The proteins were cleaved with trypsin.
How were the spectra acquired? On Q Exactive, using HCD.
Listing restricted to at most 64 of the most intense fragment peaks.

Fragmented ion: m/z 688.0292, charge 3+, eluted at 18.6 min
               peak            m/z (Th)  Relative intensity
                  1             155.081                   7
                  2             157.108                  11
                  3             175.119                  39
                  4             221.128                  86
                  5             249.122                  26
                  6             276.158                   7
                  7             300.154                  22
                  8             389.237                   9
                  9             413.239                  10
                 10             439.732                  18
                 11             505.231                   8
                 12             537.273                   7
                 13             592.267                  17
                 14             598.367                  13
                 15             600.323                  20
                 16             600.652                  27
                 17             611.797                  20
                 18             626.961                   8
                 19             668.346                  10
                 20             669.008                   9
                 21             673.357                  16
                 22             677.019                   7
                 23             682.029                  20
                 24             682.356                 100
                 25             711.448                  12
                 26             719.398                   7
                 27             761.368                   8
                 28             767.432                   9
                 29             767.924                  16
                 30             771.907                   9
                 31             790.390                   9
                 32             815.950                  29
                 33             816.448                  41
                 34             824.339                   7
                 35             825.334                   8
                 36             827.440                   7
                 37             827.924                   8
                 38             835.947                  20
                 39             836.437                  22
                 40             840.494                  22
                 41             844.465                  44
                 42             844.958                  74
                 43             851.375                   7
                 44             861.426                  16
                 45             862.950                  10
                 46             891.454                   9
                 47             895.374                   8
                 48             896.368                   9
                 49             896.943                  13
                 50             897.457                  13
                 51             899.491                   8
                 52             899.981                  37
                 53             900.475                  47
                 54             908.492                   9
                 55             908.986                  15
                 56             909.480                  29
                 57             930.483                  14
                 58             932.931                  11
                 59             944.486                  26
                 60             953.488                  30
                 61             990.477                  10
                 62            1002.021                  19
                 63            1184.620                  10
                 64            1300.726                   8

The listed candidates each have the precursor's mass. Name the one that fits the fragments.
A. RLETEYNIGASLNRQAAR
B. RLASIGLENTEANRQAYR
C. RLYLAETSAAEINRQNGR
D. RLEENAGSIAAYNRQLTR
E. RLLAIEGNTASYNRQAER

Answer: B

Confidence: 99%
What each peak is:
y1-H2O 157.108
y1 175.119
int. GLE 300.154
int. IGLE 413.239
y7++ 439.732
y4 537.273
b6 598.367
y10++ 611.797
precursor-H2O+++ 682.029
precursor-NH3+++ 682.356
b7 711.448
y13++ 761.368
y6-NH3 790.390
b15++ 827.440
b8 840.494
y15++ 861.426
b16++ 862.950
y16++ 896.943
b17++ 944.486
y17++ 953.488
y8-NH3 990.477
b11 1184.620